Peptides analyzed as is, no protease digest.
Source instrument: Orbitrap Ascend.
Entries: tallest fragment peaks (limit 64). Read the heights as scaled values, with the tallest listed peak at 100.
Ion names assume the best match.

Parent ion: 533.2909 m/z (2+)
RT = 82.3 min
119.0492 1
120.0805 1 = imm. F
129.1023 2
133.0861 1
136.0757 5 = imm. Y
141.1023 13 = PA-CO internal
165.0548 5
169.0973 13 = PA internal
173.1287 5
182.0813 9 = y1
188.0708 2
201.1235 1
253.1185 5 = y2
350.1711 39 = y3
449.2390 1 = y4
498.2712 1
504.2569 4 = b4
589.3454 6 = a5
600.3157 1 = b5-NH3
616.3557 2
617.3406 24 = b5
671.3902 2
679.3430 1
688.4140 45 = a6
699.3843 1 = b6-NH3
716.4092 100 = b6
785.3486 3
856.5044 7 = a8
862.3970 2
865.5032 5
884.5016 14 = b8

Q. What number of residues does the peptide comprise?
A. The peptide has 9 residues.

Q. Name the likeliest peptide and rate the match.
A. REAFLVPAY
Certainty: near certain

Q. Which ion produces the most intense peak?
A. m/z 716.4092 is due to b6, that is, the first 6 residues (REAFLV), charge 1+.

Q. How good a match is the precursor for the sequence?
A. Expected m/z 533.2900; deviation +1.7 ppm.

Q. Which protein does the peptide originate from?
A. Gamma-secretase subunit PEN-2 (PSENEN, Q9NZ42), residues 39 to 47.

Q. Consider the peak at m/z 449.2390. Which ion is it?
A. The signal at m/z 449.2390 corresponds to y4, namely the last 4 residues (VPAY), charge 1+.